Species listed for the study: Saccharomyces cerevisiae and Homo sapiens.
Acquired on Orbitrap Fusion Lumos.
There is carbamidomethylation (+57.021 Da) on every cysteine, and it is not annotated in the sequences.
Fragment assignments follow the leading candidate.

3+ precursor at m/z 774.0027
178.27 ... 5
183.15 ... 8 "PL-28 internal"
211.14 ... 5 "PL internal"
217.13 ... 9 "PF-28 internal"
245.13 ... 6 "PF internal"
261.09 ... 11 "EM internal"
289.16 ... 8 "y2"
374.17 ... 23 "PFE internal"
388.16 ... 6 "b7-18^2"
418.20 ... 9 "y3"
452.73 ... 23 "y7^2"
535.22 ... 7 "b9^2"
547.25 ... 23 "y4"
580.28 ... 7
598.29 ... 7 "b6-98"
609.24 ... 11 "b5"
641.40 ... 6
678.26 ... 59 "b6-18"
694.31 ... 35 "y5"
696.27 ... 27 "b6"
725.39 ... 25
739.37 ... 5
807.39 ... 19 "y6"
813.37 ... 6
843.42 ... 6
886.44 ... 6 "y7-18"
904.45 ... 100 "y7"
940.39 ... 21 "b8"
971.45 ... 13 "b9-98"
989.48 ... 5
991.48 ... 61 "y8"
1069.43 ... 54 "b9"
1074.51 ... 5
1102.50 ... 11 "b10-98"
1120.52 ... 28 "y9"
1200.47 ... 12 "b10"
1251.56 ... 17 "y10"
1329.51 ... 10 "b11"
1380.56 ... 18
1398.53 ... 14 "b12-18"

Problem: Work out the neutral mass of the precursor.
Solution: 2318.986 Da, the result of (m/z minus 1.00728) times 3.

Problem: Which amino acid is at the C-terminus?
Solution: R, arginine.

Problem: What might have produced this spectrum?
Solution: RGS[Phospho]DLSPFEMESPLFEENR
Estimated probability: 0.95
Could also be: RGSDLS[Phospho]PFEMESPLFEENR, probability 0.05
The site of the modification is ambiguous.